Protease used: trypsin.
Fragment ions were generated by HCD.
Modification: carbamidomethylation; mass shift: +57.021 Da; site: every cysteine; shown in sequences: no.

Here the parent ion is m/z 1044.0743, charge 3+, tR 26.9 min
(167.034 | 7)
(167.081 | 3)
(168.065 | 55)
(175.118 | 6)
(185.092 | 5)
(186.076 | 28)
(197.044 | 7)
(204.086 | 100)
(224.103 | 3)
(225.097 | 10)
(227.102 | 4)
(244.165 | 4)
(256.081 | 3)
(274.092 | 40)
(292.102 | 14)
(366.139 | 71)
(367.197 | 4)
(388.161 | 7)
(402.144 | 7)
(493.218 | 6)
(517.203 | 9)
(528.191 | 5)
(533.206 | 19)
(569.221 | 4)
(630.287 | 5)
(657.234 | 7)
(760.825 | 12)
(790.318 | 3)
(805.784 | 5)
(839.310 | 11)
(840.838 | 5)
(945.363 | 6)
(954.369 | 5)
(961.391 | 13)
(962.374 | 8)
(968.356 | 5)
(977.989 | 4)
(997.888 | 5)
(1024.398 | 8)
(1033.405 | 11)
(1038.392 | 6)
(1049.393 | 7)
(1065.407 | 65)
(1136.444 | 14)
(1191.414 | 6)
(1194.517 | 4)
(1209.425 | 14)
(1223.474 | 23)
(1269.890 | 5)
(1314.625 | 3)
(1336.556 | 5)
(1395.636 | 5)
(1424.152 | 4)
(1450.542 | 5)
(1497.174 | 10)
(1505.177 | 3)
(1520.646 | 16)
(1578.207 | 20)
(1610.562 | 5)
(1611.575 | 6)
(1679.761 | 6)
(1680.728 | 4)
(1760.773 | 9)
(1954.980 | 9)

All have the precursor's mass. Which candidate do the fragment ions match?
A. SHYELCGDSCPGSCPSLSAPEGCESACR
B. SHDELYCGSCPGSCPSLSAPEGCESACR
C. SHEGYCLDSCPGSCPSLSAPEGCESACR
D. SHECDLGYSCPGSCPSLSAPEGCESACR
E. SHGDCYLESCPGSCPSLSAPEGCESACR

A = SHYELCGDSCPGSCPSLSAPEGCESACR. How many b and y ions does each candidate match? 26 for A, 23 for B, 23 for C, 23 for D and 23 for E.

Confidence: 0.99
Matched peaks: y1 +R 175.118; y4 +SAC 493.218; y7 +GCE 839.310; y8 +E 968.356; y9 +P 1065.407; y9^2+ 533.206; y10 +A 1136.444; y11 +S 1223.474; y12 +L 1336.556; y14 +PS 1520.646; y14^2+ 760.825; y15^2+ +C 840.838; y18^2+ +PGS 961.391; b2 +SH 225.097; b3 +Y 388.161; b4 +E 517.203; b5 +L 630.287; b6 +C 790.318; b9 +GDS 1049.393; b10 +C 1209.425; b13 +PGS 1450.542; b14 +C 1610.562; b14^2+ 805.784; b17^2+ +PSL 954.369; b18^2+ +S 997.888; b19^2+ +A 1033.405; b10-H2O 1191.414; b17-H2O^2+ 945.363; b19-H2O^2+ 1024.398; prec-NH3^3+ 1038.392; int. PS-H2O 167.081; int. PS 185.092; int. PE 227.102; int. SCPG 402.144; b14 isotope 1611.575